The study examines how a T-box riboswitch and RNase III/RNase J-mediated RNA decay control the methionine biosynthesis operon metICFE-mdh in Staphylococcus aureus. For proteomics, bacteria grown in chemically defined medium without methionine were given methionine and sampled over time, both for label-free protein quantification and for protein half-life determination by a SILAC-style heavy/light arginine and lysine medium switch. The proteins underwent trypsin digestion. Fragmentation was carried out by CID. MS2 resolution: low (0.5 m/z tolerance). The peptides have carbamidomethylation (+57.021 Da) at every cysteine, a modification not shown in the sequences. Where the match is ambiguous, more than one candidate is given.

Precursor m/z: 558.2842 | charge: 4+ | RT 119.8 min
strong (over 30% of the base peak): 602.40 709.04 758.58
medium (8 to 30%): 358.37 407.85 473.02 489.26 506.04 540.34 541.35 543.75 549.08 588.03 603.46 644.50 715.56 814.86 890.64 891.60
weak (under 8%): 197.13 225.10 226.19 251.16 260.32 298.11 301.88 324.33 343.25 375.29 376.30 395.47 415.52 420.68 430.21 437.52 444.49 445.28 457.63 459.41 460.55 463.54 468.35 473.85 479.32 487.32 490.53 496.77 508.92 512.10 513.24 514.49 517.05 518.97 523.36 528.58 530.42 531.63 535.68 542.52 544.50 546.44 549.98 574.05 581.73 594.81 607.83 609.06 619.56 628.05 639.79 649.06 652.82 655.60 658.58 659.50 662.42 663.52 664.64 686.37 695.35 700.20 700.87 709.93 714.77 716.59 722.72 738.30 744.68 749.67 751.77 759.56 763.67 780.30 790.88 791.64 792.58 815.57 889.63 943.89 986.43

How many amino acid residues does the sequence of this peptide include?
19 residues.

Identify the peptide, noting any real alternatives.
AQHFNSKDDMIEVLINDLK
Est. probability: 0.99

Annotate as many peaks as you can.
758.58	b13++
709.04	b12++
602.40	y5
506.04	b13+++
543.75	b14+++
715.56	y6
644.50	b11++
489.26	y4
814.86	b14++ or y7
603.46	y5 isotope
588.03	b10++
358.37	y6++ or y3-NH3
716.59	y6 isotope
260.32	y2
375.29	y3

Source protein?
UDP-N-acetylmuramoyl-tripeptide--D-alanyl-D-alanine ligase (murF, A0A0H3KHX6), residues 410 to 428.